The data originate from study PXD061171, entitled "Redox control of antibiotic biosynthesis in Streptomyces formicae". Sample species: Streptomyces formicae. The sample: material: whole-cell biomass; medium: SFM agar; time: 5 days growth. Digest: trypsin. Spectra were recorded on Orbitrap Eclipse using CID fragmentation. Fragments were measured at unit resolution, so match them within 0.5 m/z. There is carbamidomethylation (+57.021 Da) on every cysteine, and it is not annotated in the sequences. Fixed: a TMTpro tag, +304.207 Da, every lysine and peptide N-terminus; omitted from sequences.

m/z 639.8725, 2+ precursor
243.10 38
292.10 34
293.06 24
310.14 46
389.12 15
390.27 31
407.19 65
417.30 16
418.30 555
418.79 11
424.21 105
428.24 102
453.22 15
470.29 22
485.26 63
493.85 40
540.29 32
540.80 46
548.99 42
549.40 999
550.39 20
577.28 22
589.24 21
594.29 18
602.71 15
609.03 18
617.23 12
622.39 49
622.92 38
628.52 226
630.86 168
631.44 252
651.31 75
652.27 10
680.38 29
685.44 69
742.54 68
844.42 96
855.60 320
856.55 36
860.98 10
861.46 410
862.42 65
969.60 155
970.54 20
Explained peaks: 310.14 (y(2) +QY) | 424.21 (y(3) +N) | 651.31 (y(6) +GGL) | 861.46 (y(8) +PL) | 418.30 (b(1) +L) | 628.52 (b(3) +PL) | 685.44 (b(4) +G) | 742.54 (b(5) +G) | 855.60 (b(6) +L) | 969.60 (b(7) +N) | 292.10 (y(2)-H2O) | 407.19 (y(3)-NH3) | 577.28 (y(5)-NH3) | 844.42 (y(8)-NH3) | 390.27 (a(1)) | 630.86 (parent-H2O++) | 652.27 (y(6) isotope) | 856.55 (b(6) isotope) | 862.42 (y(8) isotope) | 970.54 (b(7) isotope)
Plausible peptides:
* LPLGGLNQY - almost certain
Formula: C53[13C]7H96N12[15N]2O16
Calculated mass: 1277.7304 Da
Share of listed intensity explained: 57%
Backbone bonds with an ion: 6 of 8
Protein: Phosphodiester glycosidase domain-containing protein (KY5_0768, A0A291Q2S0)
Observed mass: 1277.730 Da